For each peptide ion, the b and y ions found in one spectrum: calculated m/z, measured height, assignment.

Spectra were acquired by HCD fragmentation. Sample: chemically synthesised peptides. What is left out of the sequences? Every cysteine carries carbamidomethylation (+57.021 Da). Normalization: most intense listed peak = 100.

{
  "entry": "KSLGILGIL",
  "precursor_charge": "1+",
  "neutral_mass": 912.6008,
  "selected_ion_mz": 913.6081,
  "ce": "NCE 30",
  "mass_to_charge": [216.134, 245.186, 302.207, 329.218, 386.240, 415.292, 499.324, 585.397, 612.408, 669.429, 698.481, 782.513],
  "y": [8, 3, 4, 14, 20, 6, 96, 3, 81, 59, 6, 100],
  "ion": ["b2", "y2", "y3", "b3", "b4", "y4", "b5", "y6", "b6", "b7", "y7", "b8"]
}

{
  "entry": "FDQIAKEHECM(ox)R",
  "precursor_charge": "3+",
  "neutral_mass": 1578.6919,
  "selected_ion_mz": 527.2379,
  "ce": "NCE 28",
  "mass_to_charge": [263.103, 374.647, 391.161, 439.168, 482.185, 485.243, 503.216, 504.245, 538.734, 595.276, 611.228, 659.306, 716.819, 748.286, 877.329],
  "y": [35, 4, 35, 4, 9, 9, 22, 4, 100, 87, 13, 78, 100, 9, 9],
  "ion": ["b2", "y5²⁺", "b3", "y6²⁺", "y3", "b8²⁺", "y7²⁺", "b4", "y8²⁺", "y9²⁺", "y4", "y10²⁺", "y11²⁺", "y5", "y6"]
}

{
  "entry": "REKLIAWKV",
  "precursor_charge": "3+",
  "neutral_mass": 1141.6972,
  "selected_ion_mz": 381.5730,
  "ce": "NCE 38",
  "mass_to_charge": [118.086, 246.181, 264.169, 286.151, 356.229, 414.246, 432.261, 503.298, 527.330, 616.382, 640.414, 711.451, 897.531],
  "y": [11, 62, 20, 33, 2, 100, 9, 9, 36, 2, 11, 12, 2],
  "ion": ["y1", "y2", "b4²⁺", "b2", "b6²⁺", "b3", "y3", "y4", "b4", "y5", "b5", "b6", "b7"]
}

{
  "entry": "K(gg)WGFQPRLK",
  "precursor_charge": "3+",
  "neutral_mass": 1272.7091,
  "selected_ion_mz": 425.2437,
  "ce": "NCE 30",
  "mass_to_charge": [147.113, 257.179, 260.197, 321.208, 394.742, 416.298, 423.253, 429.224, 486.246, 507.767, 513.351, 516.293, 633.314, 641.409, 788.478, 845.499, 1031.578],
  "y": [5, 10, 2, 3, 4, 2, 36, 7, 9, 14, 100, 30, 9, 19, 6, 23, 10],
  "ion": ["y1", "y4²⁺", "y2", "y5²⁺", "y6²⁺", "y3", "y7²⁺", "b2", "b3", "b7²⁺", "y4", "y8²⁺", "b4", "y5", "y6", "y7", "y8"]
}